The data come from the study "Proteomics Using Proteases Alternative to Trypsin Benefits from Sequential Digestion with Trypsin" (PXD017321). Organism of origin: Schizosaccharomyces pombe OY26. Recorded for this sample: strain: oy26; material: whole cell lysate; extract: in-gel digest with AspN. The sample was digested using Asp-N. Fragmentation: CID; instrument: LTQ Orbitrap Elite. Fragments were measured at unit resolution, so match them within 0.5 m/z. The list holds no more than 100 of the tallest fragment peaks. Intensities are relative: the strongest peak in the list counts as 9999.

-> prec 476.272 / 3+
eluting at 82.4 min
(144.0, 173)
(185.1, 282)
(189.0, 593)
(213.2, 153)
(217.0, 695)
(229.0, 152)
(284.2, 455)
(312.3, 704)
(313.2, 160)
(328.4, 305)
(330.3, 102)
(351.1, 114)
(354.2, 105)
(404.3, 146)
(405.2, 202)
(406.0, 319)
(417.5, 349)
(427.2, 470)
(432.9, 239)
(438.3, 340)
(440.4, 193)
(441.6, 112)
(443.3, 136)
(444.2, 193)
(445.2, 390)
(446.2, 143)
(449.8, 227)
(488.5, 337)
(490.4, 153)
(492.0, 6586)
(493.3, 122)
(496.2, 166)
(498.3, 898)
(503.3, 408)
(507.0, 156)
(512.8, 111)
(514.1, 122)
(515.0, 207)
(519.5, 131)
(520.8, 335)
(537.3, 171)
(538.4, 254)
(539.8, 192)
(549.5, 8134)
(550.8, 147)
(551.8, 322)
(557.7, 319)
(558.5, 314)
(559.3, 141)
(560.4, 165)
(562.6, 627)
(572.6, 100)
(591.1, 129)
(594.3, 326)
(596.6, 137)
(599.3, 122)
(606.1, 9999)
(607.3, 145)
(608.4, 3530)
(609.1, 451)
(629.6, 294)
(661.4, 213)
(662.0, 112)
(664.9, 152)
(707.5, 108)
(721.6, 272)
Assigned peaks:
m/z 189.0: a2
m/z 217.0: b2
m/z 312.3: b3-H2O
m/z 445.2: b4
m/z 446.2: b4 iso1
m/z 492.0: y9(2+)
m/z 498.3: b9(2+)
m/z 549.5: y10(2+)
m/z 606.1: y11(2+)
Sequences that fit:
  DTLDPALLRSGRL (prob. 99%)
PTMs: none | Elemental formula: C61H107N19O20 | Intensity explained: 64% | Bond coverage: 4 of 12 | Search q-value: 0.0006 | Observed mass: 1425.794 Da | Residues whose order the peaks leave open: D1-T2, P5-R9, S10-L13